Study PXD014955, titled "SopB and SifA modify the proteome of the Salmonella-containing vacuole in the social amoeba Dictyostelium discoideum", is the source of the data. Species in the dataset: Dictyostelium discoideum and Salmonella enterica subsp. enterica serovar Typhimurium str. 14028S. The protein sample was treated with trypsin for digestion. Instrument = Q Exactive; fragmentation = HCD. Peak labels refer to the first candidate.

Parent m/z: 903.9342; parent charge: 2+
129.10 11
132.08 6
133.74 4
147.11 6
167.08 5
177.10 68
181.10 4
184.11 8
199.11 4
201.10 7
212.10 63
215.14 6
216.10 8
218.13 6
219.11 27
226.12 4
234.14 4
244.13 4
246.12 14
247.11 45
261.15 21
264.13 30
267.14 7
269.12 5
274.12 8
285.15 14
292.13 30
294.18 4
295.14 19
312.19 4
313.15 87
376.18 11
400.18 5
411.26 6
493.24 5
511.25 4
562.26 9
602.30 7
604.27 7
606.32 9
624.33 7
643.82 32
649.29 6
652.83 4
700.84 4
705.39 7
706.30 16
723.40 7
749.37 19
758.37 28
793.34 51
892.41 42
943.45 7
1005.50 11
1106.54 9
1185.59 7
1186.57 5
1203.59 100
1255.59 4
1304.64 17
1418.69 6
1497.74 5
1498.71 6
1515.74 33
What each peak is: y1 = 147.11, y2 = 261.15, y3 = 376.18, y4 = 562.26, y5 = 649.29, y7 = 793.34, y8 = 892.41, y9 = 1005.50, y10 = 1106.54, y11 = 1203.59, y11(2+) = 602.30, y12 = 1304.64, y12(2+) = 652.83, y13 = 1418.69, y14 = 1515.74, y14(2+) = 758.37, b2 = 292.13, b5 = 604.27, y1-H2O = 129.10, y2-NH3 = 244.13, y11-H2O = 1185.59, y11-NH3 = 1186.57, y12-H2O(2+) = 643.82, y13-H2O(2+) = 700.84, y14-H2O = 1497.74, y14-NH3 = 1498.71, y14-H2O(2+) = 749.37, b2-H2O = 274.12, a1 = 177.10, a2 = 264.13, int(TP-H2O) = 181.10, int(PN-CO) = 184.11, int(TP) = 199.11, int(PN) = 212.10, int(TI) = 215.14, int(NT) = 216.10, int(PTI-H2O) = 294.18, int(PNT-H2O) = 295.14, int(PTI) = 312.19, int(PNT) = 313.15, int(SPNT) = 400.18, int(PTIV) = 411.26, int(PNTPT) = 511.25, int(PNTPTI) = 624.33
Call: [+57.0215]-FSPNTPTIVSGSWDNK (moderate, 65%); alternatively other (very low, 35%)